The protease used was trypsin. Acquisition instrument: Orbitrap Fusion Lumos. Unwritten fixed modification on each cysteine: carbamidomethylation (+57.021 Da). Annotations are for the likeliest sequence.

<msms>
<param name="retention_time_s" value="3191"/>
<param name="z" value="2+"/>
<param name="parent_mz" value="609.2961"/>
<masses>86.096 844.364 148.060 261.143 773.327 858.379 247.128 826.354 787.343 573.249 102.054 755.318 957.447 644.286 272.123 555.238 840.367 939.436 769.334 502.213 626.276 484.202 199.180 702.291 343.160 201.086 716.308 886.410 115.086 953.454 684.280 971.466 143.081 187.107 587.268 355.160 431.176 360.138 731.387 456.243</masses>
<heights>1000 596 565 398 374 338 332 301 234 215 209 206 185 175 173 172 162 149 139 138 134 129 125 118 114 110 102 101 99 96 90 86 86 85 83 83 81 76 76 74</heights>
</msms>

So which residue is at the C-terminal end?
Glutamate (E)

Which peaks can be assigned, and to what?
86.096,imm(L/I)
102.054,imm(E)
115.086,a2
143.081,b2
148.060,y1
201.086,internal-EA
261.143,y2
272.123,internal-EAA
343.160,internal-AAEA
355.160,b4-H2O
360.138,internal-TEE
431.176,internal-ATEE
484.202,b5-H2O
502.213,b5
555.238,b6-H2O
573.249,b6
626.276,b7-H2O
644.286,b7
755.318,b8-H2O
773.327,b8
826.354,b9-H2O
844.364,b9
939.436,b10-H2O
957.447,b10

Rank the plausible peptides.
AATEEAAEALIE (prob. 0.98)

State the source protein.
S-layer protein (TIGR01564 family) (HNP93_001513, A0A7J9P6I4), residues 550 to 561.